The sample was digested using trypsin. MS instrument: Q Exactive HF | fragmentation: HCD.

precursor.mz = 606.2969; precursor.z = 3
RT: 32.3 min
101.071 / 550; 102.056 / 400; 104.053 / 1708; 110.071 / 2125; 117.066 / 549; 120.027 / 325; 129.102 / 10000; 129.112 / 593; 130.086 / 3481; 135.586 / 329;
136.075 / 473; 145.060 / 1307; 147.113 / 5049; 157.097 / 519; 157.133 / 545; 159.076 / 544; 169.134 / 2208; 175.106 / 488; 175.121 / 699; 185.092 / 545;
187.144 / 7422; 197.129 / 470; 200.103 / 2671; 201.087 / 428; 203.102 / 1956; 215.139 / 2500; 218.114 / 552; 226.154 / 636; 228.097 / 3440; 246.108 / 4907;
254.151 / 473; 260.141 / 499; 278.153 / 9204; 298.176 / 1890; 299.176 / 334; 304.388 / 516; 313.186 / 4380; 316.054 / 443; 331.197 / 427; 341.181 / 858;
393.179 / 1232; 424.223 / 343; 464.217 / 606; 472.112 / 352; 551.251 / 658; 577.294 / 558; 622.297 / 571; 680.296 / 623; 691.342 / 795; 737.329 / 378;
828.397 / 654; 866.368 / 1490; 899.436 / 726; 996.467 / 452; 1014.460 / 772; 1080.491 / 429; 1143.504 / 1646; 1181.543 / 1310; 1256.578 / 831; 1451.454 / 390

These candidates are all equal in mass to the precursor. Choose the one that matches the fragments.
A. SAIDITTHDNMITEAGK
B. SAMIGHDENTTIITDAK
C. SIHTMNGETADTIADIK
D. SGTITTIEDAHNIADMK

D - SGTITTIEDAHNIADMK. Compare the matched b and y ions: 2 for A, 2 for B, 1 for C and 13 for D.

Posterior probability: 0.99
Fragment annotation:
- 102.056: Imm-E
- 104.053: Imm-M
- 110.071: Imm-H
- 117.066: a2+
- 129.102: y1-H2O+
- 130.086: y1-NH3+
- 145.060: b2+
- 147.113: y1+
- 159.076: int GT
- 175.106: int TT-CO
- 185.092: int TT-H2O
- 187.144: int TI-CO
- 197.129: int TI-H2O
- 203.102: int TT
- 215.139: int TI
- 218.114: a3+
- 228.097: b3-H2O+
- 246.108: b3+
- 260.141: y2-H2O+
- 278.153: y2+
- 341.181: b4-H2O+
- 393.179: y3+
- 464.217: y4+
- 577.294: y5+
- 691.342: y6+
- 828.397: y7+
- 899.436: y8+
- 1014.460: y9+
- 1143.504: y10+
- 1256.578: y11+